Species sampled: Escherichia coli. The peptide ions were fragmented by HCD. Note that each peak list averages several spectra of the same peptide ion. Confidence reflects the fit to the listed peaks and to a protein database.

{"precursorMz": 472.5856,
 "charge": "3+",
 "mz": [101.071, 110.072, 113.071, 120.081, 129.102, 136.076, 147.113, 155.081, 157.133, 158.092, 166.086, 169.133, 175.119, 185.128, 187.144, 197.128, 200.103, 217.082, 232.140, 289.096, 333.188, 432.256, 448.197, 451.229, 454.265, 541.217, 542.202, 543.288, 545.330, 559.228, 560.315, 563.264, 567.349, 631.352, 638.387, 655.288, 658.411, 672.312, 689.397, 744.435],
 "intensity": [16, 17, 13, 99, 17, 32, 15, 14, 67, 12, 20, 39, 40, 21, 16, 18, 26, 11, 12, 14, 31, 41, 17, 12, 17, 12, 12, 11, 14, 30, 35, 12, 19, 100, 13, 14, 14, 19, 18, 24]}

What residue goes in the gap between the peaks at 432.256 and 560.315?
gap=128.059; residue=glutamine (Q); residue mass=128.059

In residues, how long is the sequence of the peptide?
Peptide length = 13 residues.

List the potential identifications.
1) QAAC[Carbamidomethyl]QLIAQVTGR - 99%

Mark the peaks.
175.119	y1
232.140	y2
333.188	y3
432.256	y4
560.315	y5
631.352	y6
744.435	y7
200.103	b2
559.228	b5
672.312	b6
158.092	y1-NH3
543.288	y5-NH3
541.217	b5-H2O
542.202	b5-NH3
655.288	b6-NH3
101.071	a1
157.133	int. IA-CO
185.128	int. IA
289.096	int. C[Carbamidomethyl]Q

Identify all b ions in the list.
b2, b5 and b6.

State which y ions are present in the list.
y1, y2, y3, y4, y5, y6 and y7.

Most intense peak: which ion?
The identity of the m/z 631.352 peak is y6: the last 6 residues (AQVTGR), charge 1+.